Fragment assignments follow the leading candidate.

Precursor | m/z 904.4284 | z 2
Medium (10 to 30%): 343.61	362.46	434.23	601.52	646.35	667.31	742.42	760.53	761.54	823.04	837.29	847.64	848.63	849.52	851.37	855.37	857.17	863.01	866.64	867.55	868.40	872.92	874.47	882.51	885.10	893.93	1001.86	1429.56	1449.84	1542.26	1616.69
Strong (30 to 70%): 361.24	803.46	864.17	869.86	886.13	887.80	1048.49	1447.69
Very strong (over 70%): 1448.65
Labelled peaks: nothing assigned
Peptide: not identified
Measured neutral mass: 1806.842 Da

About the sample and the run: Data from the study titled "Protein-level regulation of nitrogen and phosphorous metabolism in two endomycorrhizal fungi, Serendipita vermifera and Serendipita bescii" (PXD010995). The sample under study is from Serendipita vermifera MAFF 305830. Proteolysis: trypsin. Fragment masses are of low resolution, good to about 0.5 m/z.